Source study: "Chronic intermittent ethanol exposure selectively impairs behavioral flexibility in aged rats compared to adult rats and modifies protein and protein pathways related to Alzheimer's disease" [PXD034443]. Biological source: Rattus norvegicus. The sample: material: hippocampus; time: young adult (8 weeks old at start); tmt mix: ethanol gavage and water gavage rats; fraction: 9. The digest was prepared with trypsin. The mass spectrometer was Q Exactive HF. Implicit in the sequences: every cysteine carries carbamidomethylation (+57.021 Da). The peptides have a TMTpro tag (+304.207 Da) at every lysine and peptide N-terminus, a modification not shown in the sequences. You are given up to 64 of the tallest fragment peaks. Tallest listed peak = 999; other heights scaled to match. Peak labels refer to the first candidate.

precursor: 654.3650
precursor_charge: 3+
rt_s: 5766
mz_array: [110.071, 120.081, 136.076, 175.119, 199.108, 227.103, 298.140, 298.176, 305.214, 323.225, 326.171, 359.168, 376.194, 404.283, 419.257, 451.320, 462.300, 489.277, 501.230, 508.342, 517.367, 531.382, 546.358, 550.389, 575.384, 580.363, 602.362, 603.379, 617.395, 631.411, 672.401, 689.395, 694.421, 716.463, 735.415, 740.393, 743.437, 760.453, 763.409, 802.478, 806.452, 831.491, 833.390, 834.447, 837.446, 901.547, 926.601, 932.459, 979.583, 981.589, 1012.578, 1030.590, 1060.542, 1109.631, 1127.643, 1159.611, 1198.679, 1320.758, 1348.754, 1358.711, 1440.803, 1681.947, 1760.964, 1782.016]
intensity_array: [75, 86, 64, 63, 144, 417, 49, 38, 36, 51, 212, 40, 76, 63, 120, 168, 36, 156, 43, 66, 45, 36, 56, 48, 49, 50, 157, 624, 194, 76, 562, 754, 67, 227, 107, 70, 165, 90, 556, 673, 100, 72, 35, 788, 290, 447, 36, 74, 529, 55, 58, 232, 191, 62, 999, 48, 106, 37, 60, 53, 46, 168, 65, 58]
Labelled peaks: y1 = 175.119, y3 = 376.194, y4 = 489.277, y5 = 602.362, y6 = 689.395, y7 = 802.478, y8 = 901.547, y9 = 1030.590, y10 = 1127.643, y11 = 1198.679, y12 = 1358.711, b1 = 419.257, b3 = 603.379, b4 = 763.409, b5 = 834.447, b7 = 1060.542, b8 = 1159.611, y3-NH3 = 359.168, y9-H2O = 1012.578, y10-H2O = 1109.631, a2 = 462.300, a3 = 575.384, a4 = 735.415, a5 = 806.452, int(PE-CO) = 199.108, int(PE) = 227.103, int(APE) = 298.140, int(PEV) = 326.171, cleaved tag = 305.214
Possible identities: {"NALCAPEVISLINSR": "secure"}
Mods: only the fixed ones
Formula: C78[13C]7H146N22[15N]2O26S
Calculated monoisotopic mass: 1960.0736 Da
Precursor error: -0.2 ppm
Cleavages seen: 12 of 14
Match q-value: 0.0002
Precursor neutral mass: 1960.073 Da